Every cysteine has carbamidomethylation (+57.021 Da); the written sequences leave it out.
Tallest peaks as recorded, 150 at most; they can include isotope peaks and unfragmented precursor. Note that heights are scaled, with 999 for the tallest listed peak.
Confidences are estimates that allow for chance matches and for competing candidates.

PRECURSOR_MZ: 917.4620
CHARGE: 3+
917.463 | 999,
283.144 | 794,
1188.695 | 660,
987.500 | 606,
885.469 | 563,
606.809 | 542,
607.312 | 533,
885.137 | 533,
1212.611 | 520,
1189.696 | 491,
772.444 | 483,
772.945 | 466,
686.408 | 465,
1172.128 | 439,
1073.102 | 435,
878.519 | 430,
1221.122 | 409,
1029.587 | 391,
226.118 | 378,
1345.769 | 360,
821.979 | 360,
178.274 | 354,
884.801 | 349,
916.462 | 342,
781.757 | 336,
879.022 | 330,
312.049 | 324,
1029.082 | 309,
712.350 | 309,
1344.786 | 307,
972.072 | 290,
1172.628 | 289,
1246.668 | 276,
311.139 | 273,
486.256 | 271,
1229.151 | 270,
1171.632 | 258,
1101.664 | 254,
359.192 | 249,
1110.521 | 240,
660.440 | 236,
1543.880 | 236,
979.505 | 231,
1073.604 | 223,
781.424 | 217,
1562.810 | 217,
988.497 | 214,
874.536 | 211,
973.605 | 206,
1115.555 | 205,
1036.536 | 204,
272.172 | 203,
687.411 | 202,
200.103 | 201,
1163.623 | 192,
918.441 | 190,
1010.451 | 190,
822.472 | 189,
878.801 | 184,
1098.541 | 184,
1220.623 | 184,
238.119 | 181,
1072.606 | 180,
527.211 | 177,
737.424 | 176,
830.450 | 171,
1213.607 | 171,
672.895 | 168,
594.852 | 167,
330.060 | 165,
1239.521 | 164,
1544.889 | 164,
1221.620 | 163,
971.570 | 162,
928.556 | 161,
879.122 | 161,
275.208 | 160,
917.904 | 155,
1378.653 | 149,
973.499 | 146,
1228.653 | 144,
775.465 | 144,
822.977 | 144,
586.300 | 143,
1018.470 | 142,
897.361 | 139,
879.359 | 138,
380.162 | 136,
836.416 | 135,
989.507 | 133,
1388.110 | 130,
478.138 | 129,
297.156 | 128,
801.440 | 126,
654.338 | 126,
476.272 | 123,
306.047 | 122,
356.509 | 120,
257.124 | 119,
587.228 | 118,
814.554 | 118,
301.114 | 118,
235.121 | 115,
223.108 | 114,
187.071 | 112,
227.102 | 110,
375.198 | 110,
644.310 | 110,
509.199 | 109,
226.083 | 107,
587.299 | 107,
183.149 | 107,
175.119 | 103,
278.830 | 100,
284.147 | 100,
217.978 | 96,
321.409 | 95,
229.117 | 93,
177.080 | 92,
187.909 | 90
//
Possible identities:
1) YFS[+79.9663]ESDSVLVAQGVSGAVVDKGSIKK (0.85)
2) YFSES[+79.9663]DSVLVAQGVSGAVVDKGSIKK (0.10)
Same sequence; the site is what is uncertain.
PTMs: phosphorylation on S3
Chemical formula: C118H193N30O43P
Mass error: +2.4 ppm
Share of listed intensity explained: 47%
Backbone bonds with an ion: 16 of 25
Neutral mass: 2749.364 Da
Annotated peaks under the best match: y2+ (275.208); y6+ (660.440); y7+ (775.465); y8+ (874.536); y9+ (973.605); y11+ (1101.664); y12+ (1188.695); y12++ (594.852); y14+ (1344.786); y14++ (672.895); y16+ (1543.880); y16++ (772.444); y17++ (821.979); y18++ (878.519); y20++ (971.570); y21++ (1029.082); y22++ (1072.606); y24++ (1220.623); b2+ (311.139); b3+ (478.138); b3-H3PO4+ (380.162); b4-H3PO4+ (509.199); b8-H3PO4+ (897.361); b9-H3PO4+ (1010.451); a2+ (283.144); precursor-H3PO4+++ (884.801); precursor+++ (917.463); int. AQG (257.124); a2+ M+1 (284.147); y16++ M+1 (772.945); y17++ M+1 (822.472); y17++ M+2 (822.977); y18++ M+1 (879.022); precursor-H3PO4+++ M+1 (885.137); precursor-H3PO4+++ M+2 (885.469); y20++ M+1 (972.072); y21++ M+1 (1029.587); y22++ M+1 (1073.102); y22++ M+2 (1073.604); y12+ M+1 (1189.696); y24++ M+1 (1221.122); y24++ M+2 (1221.620); y14+ M+1 (1345.769); y16+ M+1 (1544.889)

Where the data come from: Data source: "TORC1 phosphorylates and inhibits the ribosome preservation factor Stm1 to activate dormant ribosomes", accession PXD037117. The study's record names Saccharomyces cerevisiae and Homo sapiens. Recorded for this sample: extract: phosphopeptides (Fe(III)-IMAC enrichment). MS instrument: Orbitrap Fusion Lumos.